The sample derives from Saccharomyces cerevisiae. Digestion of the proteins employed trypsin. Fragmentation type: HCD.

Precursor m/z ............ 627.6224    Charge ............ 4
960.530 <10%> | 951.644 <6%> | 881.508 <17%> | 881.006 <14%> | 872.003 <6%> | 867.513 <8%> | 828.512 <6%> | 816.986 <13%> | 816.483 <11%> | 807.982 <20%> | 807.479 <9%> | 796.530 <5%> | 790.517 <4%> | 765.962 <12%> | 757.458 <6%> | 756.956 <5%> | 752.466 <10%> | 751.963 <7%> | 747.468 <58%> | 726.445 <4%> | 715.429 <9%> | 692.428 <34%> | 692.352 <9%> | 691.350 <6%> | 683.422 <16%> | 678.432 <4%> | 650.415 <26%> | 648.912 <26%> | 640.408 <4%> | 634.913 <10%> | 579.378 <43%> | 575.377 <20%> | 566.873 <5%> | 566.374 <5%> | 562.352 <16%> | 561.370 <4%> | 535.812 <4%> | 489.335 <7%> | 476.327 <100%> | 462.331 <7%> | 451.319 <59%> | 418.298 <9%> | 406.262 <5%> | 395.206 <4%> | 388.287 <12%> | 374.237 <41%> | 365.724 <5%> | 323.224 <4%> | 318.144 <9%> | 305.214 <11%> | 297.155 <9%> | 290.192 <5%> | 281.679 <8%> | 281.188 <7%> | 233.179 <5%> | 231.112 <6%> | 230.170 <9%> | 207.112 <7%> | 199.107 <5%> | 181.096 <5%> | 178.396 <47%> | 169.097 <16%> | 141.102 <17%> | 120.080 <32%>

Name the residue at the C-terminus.
The residue is lysine (K).

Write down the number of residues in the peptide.
14 amino acid residues.

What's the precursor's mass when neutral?
In daltons, 2506.460, from (m/z − 1.00728) × 4.

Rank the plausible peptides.
  [+304.2071]-TLK[+304.2071]PTFSFTEPAQK[+304.2071], high, 99%

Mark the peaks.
{"imm(F)": 120.080, "int PA-CO": 141.102, "int PA": 169.097, "int PT-H2O": 181.096, "int PT": 199.107, "y_2-NH3^2+": 281.679, "y_2^2+": 290.192, "int PAQ": 297.155, "whole tag": 305.214, "y_4-NH3^2+": 365.724, "y_4^2+": 374.237, "b_1": 406.262, "y_1": 451.319, "b_3^2+": 476.327, "y_2-H2O": 561.370, "y_2-NH3": 562.352, "b_5-H2O^2+": 566.374, "b_5-H2O^2+ 13C": 566.873, "b_5^2+": 575.377, "y_2": 579.378, "b_6^2+": 648.912, "y_3": 650.415, "b_7-H2O^2+": 683.422, "b_7^2+": 692.428, "y_4": 747.468, "b_8-H2O^2+": 756.956, "b_8-H2O^2+ 13C": 757.458, "b_8^2+": 765.962, "b_9-H2O^2+": 807.479, "b_9^2+": 816.483, "b_9^2+ 13C": 816.986, "b_10-H2O^2+": 872.003, "b_10^2+": 881.006, "b_10^2+ 13C": 881.508, "b_3": 951.644, "y_6-NH3": 960.530}